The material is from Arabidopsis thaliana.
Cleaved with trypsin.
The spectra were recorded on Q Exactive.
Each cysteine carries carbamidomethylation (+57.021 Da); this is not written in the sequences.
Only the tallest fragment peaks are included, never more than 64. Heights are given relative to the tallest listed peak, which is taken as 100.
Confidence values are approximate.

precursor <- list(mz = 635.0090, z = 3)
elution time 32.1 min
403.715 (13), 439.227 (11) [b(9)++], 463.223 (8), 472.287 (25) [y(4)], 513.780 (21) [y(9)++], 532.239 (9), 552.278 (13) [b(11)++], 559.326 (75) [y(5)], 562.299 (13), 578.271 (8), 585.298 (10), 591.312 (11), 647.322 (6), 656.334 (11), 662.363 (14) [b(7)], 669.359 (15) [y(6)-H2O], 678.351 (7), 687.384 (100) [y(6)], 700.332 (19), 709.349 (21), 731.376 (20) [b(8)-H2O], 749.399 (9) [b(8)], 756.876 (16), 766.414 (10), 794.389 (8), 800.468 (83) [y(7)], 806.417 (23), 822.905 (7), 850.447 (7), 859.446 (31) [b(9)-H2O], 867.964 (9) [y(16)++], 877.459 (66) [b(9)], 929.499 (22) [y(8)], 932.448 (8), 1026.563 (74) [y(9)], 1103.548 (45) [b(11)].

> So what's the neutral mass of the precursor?
A neutral mass of 1902.005 Da follows from (m/z − 1.00728) × 3.

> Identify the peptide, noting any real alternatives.
APLTAHASQPEIQSSLPR
Reliability: near certain
Could also be: none

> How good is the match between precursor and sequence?
A theoretical m/z of 635.0059 puts the error at +4.9 ppm.